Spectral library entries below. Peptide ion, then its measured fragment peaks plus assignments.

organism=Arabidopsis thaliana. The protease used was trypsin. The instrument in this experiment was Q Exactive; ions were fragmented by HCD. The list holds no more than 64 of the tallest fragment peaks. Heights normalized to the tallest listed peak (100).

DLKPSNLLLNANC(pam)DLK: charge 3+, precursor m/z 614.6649
129.103   93 (y1-H2O)
130.086   30 (y1-NH3)
136.076   42
141.066   13
147.113   37 (y1)
157.061   18
158.093   14 (int NA-CO)
159.092   33
175.119   28
181.061   17
183.150   13
184.073   11 (int SN-H2O)
185.056   23
185.165   14
186.088   14 (int NA)
187.144   12
199.072   11
199.180   17
200.141   11 (int NL-CO)
201.123   35 (a2)
202.082   20 (int SN)
216.098   64
226.119   13
228.134   13 (int NL)
233.165   11
235.108   12
256.144   15
260.196   26 (y2)
290.080   16 (int C(pam)D)
299.136   17 (int PSN)
357.214   13 (b3)
375.224   13 (y3)
384.224   16
389.250   10
404.123   15 (int NC(pam)D)
412.218   31 (int PSNL)
491.215   10
505.302   10
536.319   18
537.318   30
540.314   25
549.268   42 (y4)
550.261   13
555.363   18
589.213   12
638.315   20 (b6-NH3)
653.397   16
654.378   14
655.342   68 (b6)
663.313   25 (y5)
702.284   13
734.347   31 (y6)
750.415   11 (b7-H2O)
751.396   11 (b7-NH3)
768.425   100 (b7)
781.438   11
786.422   18
831.361   20 (y7-NH3)
848.393   81 (y7)
881.504   24 (b8)
899.504   23
918.520   11
961.481   38 (y8)
1012.586   17
Confidence: fairly confident, 90%